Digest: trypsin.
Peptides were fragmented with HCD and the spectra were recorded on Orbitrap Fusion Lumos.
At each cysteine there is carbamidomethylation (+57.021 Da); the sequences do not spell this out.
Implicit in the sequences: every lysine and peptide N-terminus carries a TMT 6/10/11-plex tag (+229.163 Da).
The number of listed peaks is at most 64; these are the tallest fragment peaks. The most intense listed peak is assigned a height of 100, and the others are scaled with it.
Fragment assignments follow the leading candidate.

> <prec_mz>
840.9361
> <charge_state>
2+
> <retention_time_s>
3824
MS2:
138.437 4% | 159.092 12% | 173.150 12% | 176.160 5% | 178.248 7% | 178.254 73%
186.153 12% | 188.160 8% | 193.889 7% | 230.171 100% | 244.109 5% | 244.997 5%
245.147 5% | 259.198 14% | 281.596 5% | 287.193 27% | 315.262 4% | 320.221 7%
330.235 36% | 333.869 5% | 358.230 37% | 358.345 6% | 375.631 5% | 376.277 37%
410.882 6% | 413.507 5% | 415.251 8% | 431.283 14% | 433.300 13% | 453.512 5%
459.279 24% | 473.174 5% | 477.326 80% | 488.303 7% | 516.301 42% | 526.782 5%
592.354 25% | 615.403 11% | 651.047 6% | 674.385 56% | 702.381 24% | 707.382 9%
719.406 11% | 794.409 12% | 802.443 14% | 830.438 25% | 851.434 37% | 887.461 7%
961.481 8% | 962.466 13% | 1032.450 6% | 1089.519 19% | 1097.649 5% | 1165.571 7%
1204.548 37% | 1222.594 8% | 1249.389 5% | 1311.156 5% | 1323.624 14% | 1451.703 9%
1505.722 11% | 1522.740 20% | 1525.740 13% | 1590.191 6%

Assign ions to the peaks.
376.28 (y1) | 477.33 (y2) | 592.35 (y3) | 707.38 (y4) | 794.41 (y5) | 851.43 (y6) | 1165.57 (y8) | 1222.59 (y9) | 287.19 (b1) | 358.23 (b2) | 459.28 (b3) | 516.30 (b4) | 702.38 (b5) | 830.44 (b6) | 887.46 (b7) | 1089.52 (b9) | 1204.55 (b10) | 961.48 (y7-H2O) | 962.47 (y7-NH3) | 259.20 (a1) | 330.24 (a2) | 431.28 (a3) | 488.30 (a4) | 674.39 (a5) | 802.44 (a6) | 244.11 (GW internal) | 159.09 (imm W) | 230.17 (cleaved tag)

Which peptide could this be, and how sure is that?
GATGWQGSDDTK 99%

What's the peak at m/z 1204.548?
That peak, m/z 1204.548, is b10: the first 10 residues (GATGWQGSDD), charge 1+.

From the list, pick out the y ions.
y1, y2, y3, y4, y5, y6, y8 and y9.

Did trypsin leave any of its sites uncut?
No missed cleavages.